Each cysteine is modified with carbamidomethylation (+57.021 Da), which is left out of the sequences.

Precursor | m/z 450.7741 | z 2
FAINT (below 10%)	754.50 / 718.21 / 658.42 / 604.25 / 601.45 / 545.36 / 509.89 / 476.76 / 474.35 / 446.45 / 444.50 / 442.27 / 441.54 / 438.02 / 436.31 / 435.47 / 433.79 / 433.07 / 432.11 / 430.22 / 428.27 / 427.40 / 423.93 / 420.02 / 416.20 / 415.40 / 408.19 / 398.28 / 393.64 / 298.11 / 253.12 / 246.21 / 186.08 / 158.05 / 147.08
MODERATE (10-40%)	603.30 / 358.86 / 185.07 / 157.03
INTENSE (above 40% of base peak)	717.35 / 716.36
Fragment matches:
y4	474.35
y5 +E	603.30
y6 +I	716.36
y6 2+	358.86
y7 2+ +I	415.40
b2 +AI	185.07
b3 +I	298.11
b4 +E	427.40
b7 +DIV	754.50
a2	157.03
y5 M+1	604.25
y6 M+1	717.35
Proposed sequence: AIIEDIVK (confidence 99%)
Chemical formula: C41H73N9O13; Mass error: +1.0 ppm; Share of listed intensity explained: 79%; Cleavages seen: 5 of 7; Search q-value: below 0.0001; Organism: Eubacterium limosum; Observed mass: 899.534 Da; Residues the ladder does not order: D5-V7

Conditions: Sample from Eubacterium limosum. Sample conditions: strain: ATCC 8486; genome: CP019962.1; material: cells; treatment: gamma-butyrobetaine as growth substrate; dose: 50 mM; medium: defined anaerobic low salt medium. The peptides result from digestion with trypsin. The experiment used Orbitrap Fusion as its mass spectrometer. The fragment scans are low resolution (about ±0.5 m/z).